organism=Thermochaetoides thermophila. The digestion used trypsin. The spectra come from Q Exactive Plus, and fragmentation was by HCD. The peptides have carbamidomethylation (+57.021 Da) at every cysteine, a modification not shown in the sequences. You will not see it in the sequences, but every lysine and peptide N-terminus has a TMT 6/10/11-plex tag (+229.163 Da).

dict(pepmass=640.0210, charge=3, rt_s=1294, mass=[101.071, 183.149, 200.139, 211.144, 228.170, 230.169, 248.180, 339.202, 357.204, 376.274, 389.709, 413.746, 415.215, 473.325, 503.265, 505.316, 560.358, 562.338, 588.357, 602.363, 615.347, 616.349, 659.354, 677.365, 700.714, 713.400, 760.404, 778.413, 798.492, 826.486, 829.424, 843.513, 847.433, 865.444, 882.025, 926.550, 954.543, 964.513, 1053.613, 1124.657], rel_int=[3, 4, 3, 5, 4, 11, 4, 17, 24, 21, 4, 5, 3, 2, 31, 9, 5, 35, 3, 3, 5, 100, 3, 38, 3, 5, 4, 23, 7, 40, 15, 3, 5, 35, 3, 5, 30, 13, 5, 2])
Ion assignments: 376.274 [y1 +K], 505.316 [y2 +E], 562.338 [y3 +G], 677.365 [y4 +N[Deamidated]], 778.413 [y5 +T], 389.709 [y5++], 865.444 [y6 +S], 964.513 [y7 +V], 503.265 [b3 +TGD], 616.349 [b4 +L], 713.400 [b5 +P], 826.486 [b6 +L], 954.543 [b7 +Q], 1053.613 [b8 +V], 659.354 [y4-H2O], 760.404 [y5-H2O], 847.433 [y6-H2O], 588.357 [a4], 798.492 [a6], 926.550 [a7], 183.149 [LP-CO internal], 211.144 [LP internal], 339.202 [PLQ internal], 101.071 [imm Q], 230.169 [cleaved tag]
Putative peptide: TGDLPLQVSTN[Deamidated]GEK
Match confidence: 99%
Modified residues: deamidation on N11; Chemical formula: C77[13C]8H142N18[15N]2O29; Monoisotopic mass: 1917.0461 Da; Share of listed intensity explained: 84%; Bond coverage: 11 of 13; Neutral mass: 1917.041 Da; Order not fixed by the main ion series: T1-D3